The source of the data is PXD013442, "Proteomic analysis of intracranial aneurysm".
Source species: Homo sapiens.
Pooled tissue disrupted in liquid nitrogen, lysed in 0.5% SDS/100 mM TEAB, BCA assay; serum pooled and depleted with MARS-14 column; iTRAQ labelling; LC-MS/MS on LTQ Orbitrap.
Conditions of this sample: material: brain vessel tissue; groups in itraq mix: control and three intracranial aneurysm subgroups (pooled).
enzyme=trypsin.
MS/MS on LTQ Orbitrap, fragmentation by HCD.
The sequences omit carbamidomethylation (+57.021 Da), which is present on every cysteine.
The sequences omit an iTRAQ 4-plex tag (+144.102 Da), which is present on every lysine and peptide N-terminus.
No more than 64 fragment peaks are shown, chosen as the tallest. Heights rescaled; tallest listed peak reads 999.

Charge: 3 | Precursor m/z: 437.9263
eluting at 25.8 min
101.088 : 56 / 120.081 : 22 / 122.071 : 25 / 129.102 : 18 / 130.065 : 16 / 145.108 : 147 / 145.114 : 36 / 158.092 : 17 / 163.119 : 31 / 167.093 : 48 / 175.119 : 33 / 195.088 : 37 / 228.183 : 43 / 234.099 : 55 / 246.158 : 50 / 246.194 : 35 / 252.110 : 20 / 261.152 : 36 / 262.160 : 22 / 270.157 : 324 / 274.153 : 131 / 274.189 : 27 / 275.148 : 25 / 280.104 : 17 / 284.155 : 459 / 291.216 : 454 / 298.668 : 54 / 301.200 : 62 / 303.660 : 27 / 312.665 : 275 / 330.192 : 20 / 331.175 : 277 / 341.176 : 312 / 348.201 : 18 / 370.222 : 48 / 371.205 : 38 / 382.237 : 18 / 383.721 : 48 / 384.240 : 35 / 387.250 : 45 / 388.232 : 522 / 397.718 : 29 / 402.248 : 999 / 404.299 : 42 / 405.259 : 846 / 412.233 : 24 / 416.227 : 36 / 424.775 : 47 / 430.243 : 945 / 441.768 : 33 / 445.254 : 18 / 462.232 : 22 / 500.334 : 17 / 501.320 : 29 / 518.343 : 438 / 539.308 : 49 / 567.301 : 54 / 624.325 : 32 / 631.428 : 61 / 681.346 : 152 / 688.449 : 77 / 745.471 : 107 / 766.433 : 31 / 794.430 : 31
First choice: EGVHGGLINK, probability 0.99
PTMs: only the fixed ones
Molecular formula: C52[13C]6H98N16[15N]2O16
Calculated mass: 1310.7550 Da
Error: +1.6 ppm
Neutral mass: 1310.757 Da
What each peak is: {"291.216": "y1", "405.259": "y2", "518.343": "y3", "631.428": "y4", "688.449": "y5", "745.471": "y6", "441.768": "y7++", "274.153": "b1", "331.175": "b2", "430.243": "b3", "567.301": "b4", "284.155": "b4++", "624.325": "b5", "312.665": "b5++", "681.346": "b6", "341.176": "b6++", "794.430": "b7", "397.718": "b7++", "274.189": "y1-NH3", "387.250": "y2-H2O", "388.232": "y2-NH3", "500.334": "y3-H2O", "501.320": "y3-NH3", "412.233": "b3-H2O", "275.148": "b4-H2O++", "303.660": "b5-H2O++", "445.254": "b8-H2O++", "246.158": "a1", "402.248": "a3", "539.308": "a4", "766.433": "a7", "167.093": "HG-CO internal", "195.088": "HG internal", "252.110": "HGG internal", "145.108": "whole tag"}